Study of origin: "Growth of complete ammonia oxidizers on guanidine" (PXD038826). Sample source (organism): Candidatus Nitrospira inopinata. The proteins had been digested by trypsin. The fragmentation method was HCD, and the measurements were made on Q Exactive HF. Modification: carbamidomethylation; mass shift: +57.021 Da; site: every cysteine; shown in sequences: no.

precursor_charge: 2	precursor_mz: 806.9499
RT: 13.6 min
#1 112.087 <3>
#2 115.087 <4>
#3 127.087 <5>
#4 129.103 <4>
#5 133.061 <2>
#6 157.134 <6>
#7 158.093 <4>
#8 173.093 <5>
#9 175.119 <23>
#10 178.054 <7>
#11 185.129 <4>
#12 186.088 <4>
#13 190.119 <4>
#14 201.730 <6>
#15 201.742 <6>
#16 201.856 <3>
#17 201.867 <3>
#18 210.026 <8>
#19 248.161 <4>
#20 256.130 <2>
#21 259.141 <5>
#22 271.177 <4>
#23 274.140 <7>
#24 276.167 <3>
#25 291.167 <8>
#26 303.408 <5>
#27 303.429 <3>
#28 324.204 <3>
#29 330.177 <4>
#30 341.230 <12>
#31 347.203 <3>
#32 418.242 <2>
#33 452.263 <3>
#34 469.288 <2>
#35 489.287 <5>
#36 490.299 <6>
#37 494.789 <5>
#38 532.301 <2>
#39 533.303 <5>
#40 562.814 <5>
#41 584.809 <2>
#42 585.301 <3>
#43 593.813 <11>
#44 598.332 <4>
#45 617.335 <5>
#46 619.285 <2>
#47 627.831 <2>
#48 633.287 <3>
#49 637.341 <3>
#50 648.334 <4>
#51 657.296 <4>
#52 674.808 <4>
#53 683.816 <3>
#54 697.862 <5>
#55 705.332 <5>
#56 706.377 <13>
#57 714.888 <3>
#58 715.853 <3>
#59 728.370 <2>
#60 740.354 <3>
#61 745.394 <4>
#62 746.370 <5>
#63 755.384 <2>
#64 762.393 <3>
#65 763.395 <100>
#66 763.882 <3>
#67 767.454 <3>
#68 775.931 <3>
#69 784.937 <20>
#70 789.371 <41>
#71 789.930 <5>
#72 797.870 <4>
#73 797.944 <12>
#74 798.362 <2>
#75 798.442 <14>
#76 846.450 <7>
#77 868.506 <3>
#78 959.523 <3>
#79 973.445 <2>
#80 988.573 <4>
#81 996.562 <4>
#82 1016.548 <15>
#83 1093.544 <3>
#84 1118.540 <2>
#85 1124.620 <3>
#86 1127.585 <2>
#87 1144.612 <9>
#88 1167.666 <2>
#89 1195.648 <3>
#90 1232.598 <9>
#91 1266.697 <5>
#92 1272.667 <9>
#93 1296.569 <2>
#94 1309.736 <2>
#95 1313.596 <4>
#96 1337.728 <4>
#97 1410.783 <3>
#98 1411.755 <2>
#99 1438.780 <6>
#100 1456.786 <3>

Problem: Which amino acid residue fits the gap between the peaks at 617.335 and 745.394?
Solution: The separation is 128.059, consistent with glutamine (Q) at residue mass 128.059.

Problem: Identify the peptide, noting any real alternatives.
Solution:
1. AIRQQGLTQQAAATR [99%]

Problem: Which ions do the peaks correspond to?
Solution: 175.119 y1 | 276.167 y2 | 347.203 y3 | 418.242 y4 | 489.287 y5 | 617.335 y6 | 745.394 y7 | 846.450 y8 | 959.523 y9 | 1016.548 y10 | 1144.612 y11 | 1272.667 y12 | 714.888 y13^2 | 185.129 b2 | 341.230 b3 | 469.288 b4 | 767.454 b7 | 868.506 b8 | 996.562 b9 | 1124.620 b10 | 562.814 b10^2 | 1195.648 b11 | 598.332 b11^2 | 1266.697 b12 | 1337.728 b13 | 1438.780 b14 | 158.093 y1-NH3 | 259.141 y2-NH3 | 330.177 y3-NH3 | 728.370 y7-NH3 | 1127.585 y11-NH3 | 627.831 y12-H2O^2 | 1411.755 y13-NH3 | 706.377 y13-NH3^2 | 324.204 b3-NH3 | 452.263 b4-NH3 | 637.341 b6-NH3 | 157.134 a2 | 1167.666 a11 | 1309.736 a13 | 1410.783 a14 | 797.944 parent-H2O^2 | 798.442 parent-NH3^2 | 112.087 imm(R-NH3)

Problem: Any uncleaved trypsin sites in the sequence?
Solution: The missed-cleavage count is 1, with no cut after R3.

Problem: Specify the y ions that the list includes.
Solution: y1, y2, y3, y4, y5, y6, y7, y8, y9, y10, y11, y12 and y13.